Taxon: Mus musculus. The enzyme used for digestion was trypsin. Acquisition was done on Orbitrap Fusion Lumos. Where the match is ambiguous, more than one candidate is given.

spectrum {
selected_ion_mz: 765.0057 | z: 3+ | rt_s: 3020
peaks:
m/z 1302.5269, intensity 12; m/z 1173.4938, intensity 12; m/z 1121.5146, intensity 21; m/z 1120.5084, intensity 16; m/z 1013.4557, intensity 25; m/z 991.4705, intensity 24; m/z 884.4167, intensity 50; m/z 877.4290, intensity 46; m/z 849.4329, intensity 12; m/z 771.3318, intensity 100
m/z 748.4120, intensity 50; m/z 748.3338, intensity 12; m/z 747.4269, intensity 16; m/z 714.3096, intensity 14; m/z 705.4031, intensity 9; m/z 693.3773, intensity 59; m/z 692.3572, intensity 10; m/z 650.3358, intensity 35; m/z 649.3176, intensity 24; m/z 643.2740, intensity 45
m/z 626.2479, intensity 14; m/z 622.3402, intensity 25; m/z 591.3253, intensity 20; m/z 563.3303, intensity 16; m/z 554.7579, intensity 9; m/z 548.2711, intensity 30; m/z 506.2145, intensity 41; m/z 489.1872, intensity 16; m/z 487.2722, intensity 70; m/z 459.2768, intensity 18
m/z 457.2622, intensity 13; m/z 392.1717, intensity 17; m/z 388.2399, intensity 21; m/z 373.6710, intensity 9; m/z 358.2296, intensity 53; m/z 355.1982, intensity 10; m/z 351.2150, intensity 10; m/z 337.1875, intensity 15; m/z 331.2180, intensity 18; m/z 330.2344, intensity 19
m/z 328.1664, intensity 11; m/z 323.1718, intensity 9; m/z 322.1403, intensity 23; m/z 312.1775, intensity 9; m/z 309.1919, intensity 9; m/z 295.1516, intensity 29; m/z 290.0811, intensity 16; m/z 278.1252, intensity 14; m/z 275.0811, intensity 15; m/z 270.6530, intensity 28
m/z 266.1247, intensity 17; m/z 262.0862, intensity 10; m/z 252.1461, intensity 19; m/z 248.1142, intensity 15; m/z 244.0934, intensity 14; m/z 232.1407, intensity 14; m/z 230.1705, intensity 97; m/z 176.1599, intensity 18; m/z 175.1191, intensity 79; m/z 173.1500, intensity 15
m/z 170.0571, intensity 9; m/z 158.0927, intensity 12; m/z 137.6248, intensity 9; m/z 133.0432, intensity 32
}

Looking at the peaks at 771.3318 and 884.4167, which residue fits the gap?
The gap is 113.0849, which matches leucine or isoleucine (L/I), residue mass 113.0841.

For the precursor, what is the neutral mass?
That works out to 2291.995 Da: (m/z − 1.00728) × 3.

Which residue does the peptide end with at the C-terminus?
Arginine, written R.

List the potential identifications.
(+229.16)-TGC(+57.02)TDINEC(+57.02)EIGAHNC(+57.02)GR (99%)

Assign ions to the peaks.
imm C(cam) = 133.0432; y1-NH3 = 158.0927; y1 = 175.1191; cleaved tag = 230.1705; y2 = 232.1407; internal NE = 244.0934; internal C(+57.02)T = 262.0862; internal GAH = 266.1247; internal NC(+57.02) = 275.0811; internal EC(+57.02) = 290.0811; y5 2+ = 322.1403; b1 = 331.2180; b2 = 388.2399; y3 = 392.1717; y4-NH3 = 489.1872; y4 = 506.2145; b3 = 548.2711; y5-NH3 = 626.2479; y5 = 643.2740; b4 = 649.3176; y6 = 714.3096; y7 = 771.3318; a6 = 849.4329; b6 = 877.4290; y8 = 884.4167; b7 = 991.4705; y9 = 1013.4557; b8 = 1120.5084; b8 iso1 = 1121.5146; y10 = 1173.4938; y11 = 1302.5269